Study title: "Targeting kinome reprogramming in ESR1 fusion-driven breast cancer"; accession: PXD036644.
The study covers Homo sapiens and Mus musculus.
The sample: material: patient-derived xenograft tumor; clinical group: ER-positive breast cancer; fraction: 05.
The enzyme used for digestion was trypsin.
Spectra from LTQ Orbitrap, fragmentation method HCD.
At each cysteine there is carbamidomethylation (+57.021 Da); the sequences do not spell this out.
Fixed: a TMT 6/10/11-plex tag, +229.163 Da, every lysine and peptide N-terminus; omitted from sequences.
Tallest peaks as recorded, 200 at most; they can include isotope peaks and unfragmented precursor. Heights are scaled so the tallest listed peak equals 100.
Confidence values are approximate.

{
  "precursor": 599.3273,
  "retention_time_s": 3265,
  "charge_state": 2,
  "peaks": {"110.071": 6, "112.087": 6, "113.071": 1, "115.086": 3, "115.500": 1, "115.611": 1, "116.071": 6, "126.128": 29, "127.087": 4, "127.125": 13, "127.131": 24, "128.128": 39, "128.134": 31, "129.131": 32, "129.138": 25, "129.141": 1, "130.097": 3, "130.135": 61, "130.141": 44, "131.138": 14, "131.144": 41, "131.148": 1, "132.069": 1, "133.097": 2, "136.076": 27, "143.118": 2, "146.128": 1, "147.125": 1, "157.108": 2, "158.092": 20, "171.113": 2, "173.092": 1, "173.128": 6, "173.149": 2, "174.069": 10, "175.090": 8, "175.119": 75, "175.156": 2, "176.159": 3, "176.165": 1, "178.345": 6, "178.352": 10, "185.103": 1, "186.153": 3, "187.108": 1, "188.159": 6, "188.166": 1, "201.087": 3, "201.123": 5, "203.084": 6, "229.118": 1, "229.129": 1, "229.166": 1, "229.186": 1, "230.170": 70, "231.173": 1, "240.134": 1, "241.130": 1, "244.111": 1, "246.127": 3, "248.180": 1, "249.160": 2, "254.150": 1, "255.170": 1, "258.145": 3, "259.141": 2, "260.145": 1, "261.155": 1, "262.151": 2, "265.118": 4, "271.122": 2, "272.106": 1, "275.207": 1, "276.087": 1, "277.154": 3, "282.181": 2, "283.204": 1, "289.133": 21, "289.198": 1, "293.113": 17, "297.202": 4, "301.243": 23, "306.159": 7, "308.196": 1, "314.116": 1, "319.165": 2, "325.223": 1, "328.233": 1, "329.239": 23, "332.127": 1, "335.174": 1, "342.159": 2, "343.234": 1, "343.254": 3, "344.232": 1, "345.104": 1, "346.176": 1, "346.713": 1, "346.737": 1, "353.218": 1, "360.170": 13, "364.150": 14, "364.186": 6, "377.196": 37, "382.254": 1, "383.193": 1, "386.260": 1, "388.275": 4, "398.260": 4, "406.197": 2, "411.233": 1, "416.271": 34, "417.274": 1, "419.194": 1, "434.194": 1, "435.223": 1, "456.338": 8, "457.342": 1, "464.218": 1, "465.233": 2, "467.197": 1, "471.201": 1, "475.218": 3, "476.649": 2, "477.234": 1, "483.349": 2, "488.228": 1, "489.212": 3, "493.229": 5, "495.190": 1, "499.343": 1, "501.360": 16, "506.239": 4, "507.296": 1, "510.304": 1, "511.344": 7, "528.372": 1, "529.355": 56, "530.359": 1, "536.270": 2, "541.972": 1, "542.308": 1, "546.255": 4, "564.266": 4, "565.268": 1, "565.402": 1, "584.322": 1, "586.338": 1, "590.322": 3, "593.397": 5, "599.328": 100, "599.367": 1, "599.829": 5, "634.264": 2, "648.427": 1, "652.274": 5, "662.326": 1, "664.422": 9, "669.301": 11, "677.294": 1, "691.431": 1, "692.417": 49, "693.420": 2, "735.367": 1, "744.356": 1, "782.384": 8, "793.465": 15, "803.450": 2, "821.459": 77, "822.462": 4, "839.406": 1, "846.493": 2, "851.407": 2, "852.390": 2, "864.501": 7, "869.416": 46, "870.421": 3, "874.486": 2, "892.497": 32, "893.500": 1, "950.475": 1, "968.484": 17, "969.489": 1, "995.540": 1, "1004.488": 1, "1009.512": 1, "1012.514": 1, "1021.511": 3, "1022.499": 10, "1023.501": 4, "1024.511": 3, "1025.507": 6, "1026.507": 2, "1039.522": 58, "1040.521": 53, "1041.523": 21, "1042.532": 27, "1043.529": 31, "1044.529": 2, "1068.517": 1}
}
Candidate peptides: {"VSIYEAMR": 0.99}
Mods: only the fixed ones; Matched intensity: 75%; Cleavages seen: 7 of 7; Protein match: Plectin (PLEC, Q15149); Location: 3506-3513; Protein's organism: Homo sapiens
Matched peaks: 599.328 (precursor^2+) | 821.459 (b5) | 175.119 (y1) | 230.170 (tag ion) | 130.135 (reporter ion) | 529.355 (b3) | 692.417 (b4) | 869.416 (y7) | 130.141 (reporter ion) | 131.144 (reporter ion) | 128.128 (reporter ion) | 377.196 (y3) | 416.271 (b2) | 129.131 (reporter ion) | 892.497 (b6) | 128.134 (reporter ion) | 126.128 (reporter ion) | 136.076 (imm(Y)) | 129.138 (reporter ion) | 127.131 (reporter ion) | 329.239 (b1) | 301.243 (a1) | 289.133 (y2-17) | 158.092 (y1-17) | 293.113 (int. YE) | 501.360 (a3) | 793.465 (a5) | 364.150 (int. YEA) | 131.138 (reporter ion) | 360.170 (y3-17) | 127.125 (reporter ion) | 669.301 (y5) | 664.422 (a4) | 175.090 (int. AM-28) | 782.384 (y6) | 511.344 (b3-18) | 306.159 (y2) | 864.501 (a6) | 112.087 (imm(R-17)) | 364.186 (int. SIY) | 203.084 (int. AM) | 173.128 (int. SI-28) | 493.229 (int. SIYE) | 201.123 (int. SI) | 652.274 (y5-17) | 599.829 (precursor^2+ isotope) | 265.118 (int. YE-28) | 506.239 (y4) | 398.260 (b2-18) | 388.275 (a2) | 822.462 (b5 isotope) | 489.212 (y4-17) | 277.154 (int. IY) | 870.421 (y7 isotope) | 201.087 (int. EA) | 590.322 (precursor-18^2+) | 157.108 (y1-18) | 249.160 (int. IY-28) | 406.197 (int. IYE) | 852.390 (y7-17) | 851.407 (y7-18) | 874.486 (b6-18) | 693.420 (b4 isotope) | 803.450 (b5-18) | 477.234 (int. IYEA) | 346.176 (int. SIY-18) | 495.190 (int. YEAM) | 314.116 (int. EAM-18) | 530.359 (b3 isotope) | 173.092 (int. EA-28) | 488.228 (y4-18) | 893.500 (b6 isotope) | 332.127 (int. EAM) | 417.274 (b2 isotope) | 131.148 (reporter ion) | 129.141 (reporter ion) | 231.173 (tag ion isotope)